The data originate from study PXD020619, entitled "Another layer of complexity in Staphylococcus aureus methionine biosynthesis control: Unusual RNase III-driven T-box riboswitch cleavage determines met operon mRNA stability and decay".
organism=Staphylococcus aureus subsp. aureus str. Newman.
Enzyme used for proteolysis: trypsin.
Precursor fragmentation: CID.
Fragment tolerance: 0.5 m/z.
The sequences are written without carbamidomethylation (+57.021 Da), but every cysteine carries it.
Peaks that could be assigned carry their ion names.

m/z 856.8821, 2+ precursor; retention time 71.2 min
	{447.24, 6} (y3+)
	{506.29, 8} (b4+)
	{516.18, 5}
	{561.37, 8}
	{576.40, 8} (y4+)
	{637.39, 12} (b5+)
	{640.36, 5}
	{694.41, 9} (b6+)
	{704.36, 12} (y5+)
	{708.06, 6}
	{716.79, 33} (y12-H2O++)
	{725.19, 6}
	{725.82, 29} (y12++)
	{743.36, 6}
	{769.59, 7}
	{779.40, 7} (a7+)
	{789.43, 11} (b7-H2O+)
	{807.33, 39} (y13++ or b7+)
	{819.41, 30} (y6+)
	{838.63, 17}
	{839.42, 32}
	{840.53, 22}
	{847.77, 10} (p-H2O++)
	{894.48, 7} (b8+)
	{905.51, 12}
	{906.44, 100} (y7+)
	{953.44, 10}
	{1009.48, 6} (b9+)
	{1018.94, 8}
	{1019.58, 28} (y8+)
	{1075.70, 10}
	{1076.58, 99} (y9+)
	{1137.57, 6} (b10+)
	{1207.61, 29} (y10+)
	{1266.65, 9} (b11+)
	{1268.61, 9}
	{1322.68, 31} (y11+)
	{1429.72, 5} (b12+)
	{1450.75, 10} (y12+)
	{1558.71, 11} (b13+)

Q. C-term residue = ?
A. That is lysine (K).

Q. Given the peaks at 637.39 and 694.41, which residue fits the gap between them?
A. The gap equals 57.02 and corresponds to glycine (G), which has a residue mass of 57.02.

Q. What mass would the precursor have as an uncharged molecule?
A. Neutral mass: 1711.750 Da; formula: (m/z − 1.00728) × 2.

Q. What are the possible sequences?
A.
1. VYQDMGLSDQEYEK[Label:13C(6)15N(2)], near certain

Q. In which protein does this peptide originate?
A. Phosphoribosylformylglycinamidine synthase subunit PurL (purL, A6QFS7), residues 17 to 30.

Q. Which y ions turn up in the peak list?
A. y3, y4, y5, y6, y7, y8, y9, y10, y11 and y12.

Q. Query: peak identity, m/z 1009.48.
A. The signal at m/z 1009.48 corresponds to b9+, namely the first 9 residues (VYQDMGLSD), charge 1+.

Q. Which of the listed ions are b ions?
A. b4, b5, b6, b8, b9, b10, b11, b12 and b13.